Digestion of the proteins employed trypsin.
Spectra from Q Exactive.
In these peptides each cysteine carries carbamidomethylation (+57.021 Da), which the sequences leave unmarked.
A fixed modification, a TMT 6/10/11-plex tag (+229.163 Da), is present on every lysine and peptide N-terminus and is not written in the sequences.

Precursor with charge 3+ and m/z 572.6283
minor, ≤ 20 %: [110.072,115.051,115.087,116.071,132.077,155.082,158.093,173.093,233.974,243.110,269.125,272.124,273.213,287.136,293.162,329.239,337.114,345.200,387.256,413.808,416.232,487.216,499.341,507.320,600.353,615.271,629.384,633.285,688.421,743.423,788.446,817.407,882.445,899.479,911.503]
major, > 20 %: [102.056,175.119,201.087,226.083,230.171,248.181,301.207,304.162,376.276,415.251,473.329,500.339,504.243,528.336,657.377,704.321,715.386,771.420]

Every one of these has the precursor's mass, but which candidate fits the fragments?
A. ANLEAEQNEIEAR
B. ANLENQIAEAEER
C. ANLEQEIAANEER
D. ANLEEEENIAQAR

Chosen: B (ANLENQIAEAEER). Matched b and y fragment ions: 5 for A, 12 for B, 6 for C and 5 for D.

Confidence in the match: high
Labelled peaks:
175.119: y1
304.162: y2
504.243: y4
633.285: y5
704.321: y6
817.407: y7
301.207: b1
415.251: b2
528.336: b3
657.377: b4
771.420: b5
899.479: b6
158.093: y1-NH3
287.136: y2-NH3
487.216: y4-NH3
615.271: y5-H2O
882.445: b6-NH3
273.213: a1
387.256: a2
500.339: a3
629.384: a4
743.423: a5
173.093: internal AE-CO
201.087: internal AE
243.110: internal NQ
272.124: internal AEA
102.056: Imm-E
230.171: cleaved tag